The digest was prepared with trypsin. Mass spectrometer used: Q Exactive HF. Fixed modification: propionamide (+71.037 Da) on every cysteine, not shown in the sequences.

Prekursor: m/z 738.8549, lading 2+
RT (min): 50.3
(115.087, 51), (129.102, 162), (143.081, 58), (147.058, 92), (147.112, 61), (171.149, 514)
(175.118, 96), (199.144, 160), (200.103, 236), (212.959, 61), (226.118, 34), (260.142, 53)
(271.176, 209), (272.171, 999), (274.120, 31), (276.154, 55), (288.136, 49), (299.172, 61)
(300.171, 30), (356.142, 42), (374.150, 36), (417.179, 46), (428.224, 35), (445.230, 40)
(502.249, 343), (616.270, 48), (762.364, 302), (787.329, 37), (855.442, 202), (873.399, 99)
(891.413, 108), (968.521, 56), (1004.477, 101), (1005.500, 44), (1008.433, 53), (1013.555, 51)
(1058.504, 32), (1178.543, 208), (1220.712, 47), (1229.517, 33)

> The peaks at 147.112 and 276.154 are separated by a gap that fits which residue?
Gap 129.042: glutamate (E), residue mass 129.043.

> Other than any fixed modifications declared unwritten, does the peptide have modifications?
None to report.

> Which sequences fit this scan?
  AAGVCLEPYPEEK: 0.99

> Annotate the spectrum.
147.112 y1 +K; 276.154 y2 +E; 502.249 y4 +PE; 762.364 y6 +PY; 891.413 y7 +E; 1178.543 y9 +CL; 143.081 b2 +AA; 200.103 b3 +G; 299.172 b4 +V; 129.102 y1-H2O; 873.399 y7-H2O; 115.087 a2; 271.176 a4; 356.142 int PEE; 417.179 int CLE

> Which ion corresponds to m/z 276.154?
m/z 276.154 represents y2, namely the last 2 residues (EK), charge 1+.

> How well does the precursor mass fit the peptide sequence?
m/z (calc) = 738.8556; error = -0.9 ppm.